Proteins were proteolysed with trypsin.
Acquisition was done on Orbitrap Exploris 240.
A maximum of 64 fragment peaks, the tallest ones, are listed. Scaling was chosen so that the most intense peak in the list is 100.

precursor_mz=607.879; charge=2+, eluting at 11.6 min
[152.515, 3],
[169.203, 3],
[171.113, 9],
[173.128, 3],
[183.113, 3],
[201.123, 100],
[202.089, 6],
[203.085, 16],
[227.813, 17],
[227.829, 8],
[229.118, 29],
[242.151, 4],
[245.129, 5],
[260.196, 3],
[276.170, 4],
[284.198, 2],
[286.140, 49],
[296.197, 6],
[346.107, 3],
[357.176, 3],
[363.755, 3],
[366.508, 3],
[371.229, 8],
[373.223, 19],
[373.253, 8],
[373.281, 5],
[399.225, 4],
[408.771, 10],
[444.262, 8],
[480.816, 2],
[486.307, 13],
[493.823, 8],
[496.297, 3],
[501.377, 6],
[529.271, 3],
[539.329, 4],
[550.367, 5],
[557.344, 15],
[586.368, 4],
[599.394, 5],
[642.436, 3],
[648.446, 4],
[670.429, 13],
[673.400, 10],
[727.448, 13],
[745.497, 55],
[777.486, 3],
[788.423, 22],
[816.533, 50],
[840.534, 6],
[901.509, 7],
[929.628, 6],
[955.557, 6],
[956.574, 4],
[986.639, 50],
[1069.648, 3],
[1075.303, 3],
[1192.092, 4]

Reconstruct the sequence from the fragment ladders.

Precursor m/z = 607.879, charge = 2+, neutral mass = 1213.743 Da.

y ladder from the C-terminus, baseline water + proton = 19.018:
y2 260.196: +241.178 = a gap that may be K + L/I (this step gives no order)
y3 373.281: +113.085 = L/I
y4 501.377: +128.096 = K
y5 648.446: +147.069 = F
y6 745.497: +97.051 = P
y7 816.533: +71.036 = A
y9 986.639: +170.106 = a gap that may be A + V, or G + L/I (this step gives no order)
From the final y ion to the whole peptide (MH+): 228.11 = a gap that may be D + L/I, or E + V, or M + P (this step gives no order)

b ladder, starting at 1.007 for a proton, read from the N-terminus:
b2 229.118: +228.111 = a gap that may be D + L/I, or E + V, or M + P (this step gives no order)
b3 286.140: +57.022 = G
b4 399.225: +113.085 = L/I
b? 955.557: +556.332 = a gap (residues unknown)
What remains between the final b ion and the whole peptide (MH+, less water)? 241.18 = a gap that may be K + L/I (this step gives no order)

That gives <228.111>GLAPFKL<241.178>; these steps do not settle the rest. L = Leu or Ile.

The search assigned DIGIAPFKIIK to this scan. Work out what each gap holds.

228.111: DI, 228.111 by calculation
241.178: IK, 241.179 by calculation
The peptide's calculated mass is 1213.743 Da.

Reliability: 99%
Matched peaks: internal-IG = 171.11, a2 = 201.12, b2 = 229.12, internal-GIA = 242.15, internal-PF = 245.13, y2 = 260.20, internal-FK = 276.17, internal-IGI = 284.20, b3 = 286.14, a4 = 371.23, internal-PFK = 373.22, y6++ = 373.25, y3 = 373.28, b4 = 399.23, y7++ = 408.77, internal-APFK = 444.26, internal-PFKI = 486.31, y9++ = 493.82, y4 = 501.38, y10++ = 550.37, internal-PFKII = 599.39, y5 = 648.45, y6 = 745.50, y7 = 816.53, b9 = 955.56, y9 = 986.64